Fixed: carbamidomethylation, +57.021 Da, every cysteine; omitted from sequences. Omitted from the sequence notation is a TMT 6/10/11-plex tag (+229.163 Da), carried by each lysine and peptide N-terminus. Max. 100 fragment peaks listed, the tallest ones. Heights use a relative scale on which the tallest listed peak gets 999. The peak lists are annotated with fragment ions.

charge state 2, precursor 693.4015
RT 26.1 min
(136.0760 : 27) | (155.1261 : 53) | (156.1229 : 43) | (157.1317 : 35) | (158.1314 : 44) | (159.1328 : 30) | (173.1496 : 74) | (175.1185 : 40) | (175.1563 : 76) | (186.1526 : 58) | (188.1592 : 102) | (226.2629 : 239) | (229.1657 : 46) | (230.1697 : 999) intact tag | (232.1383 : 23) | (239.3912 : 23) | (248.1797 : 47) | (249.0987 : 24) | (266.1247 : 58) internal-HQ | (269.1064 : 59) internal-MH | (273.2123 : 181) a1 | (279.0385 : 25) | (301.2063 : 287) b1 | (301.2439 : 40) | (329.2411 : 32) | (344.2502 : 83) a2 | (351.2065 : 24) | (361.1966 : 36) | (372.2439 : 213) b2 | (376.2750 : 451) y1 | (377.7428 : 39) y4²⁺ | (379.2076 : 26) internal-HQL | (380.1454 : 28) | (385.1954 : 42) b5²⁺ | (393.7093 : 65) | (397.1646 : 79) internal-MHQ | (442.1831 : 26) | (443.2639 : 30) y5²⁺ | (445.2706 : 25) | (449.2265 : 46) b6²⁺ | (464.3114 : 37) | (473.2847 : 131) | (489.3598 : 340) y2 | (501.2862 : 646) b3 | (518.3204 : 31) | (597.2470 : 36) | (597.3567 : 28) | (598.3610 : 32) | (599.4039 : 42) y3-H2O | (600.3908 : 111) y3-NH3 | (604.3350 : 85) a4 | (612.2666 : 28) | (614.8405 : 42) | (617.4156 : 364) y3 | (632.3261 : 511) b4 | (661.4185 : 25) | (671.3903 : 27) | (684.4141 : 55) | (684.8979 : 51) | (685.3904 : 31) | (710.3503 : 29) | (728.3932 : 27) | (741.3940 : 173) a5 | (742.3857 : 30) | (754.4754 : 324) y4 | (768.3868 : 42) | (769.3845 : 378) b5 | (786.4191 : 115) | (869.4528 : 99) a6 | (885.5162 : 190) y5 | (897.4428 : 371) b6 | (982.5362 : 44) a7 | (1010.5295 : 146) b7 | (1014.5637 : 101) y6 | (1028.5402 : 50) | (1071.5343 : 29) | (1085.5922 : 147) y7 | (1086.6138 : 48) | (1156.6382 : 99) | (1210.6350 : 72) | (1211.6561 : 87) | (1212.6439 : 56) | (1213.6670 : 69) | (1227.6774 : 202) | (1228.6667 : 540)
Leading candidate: AAEMHQLK (0.99)
Modifications: only the fixed ones
Calculated monoisotopic mass: 1384.7903 Da
Precursor mass error: -1.3 ppm
Explained intensity: 67%
Backbone bonds with an ion: 7 of 7
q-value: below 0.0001

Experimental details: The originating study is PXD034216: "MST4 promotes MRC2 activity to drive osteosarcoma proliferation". The specimen is from Homo sapiens. Sample conditions: strain: SaOS-2; material: osteosarcoma cells; tmt mix: MST4 overexpression and empty vector control, three replicates each. Proteins were subjected to digestion with trypsin. Fragmentation was carried out by HCD, with Orbitrap Fusion as the instrument.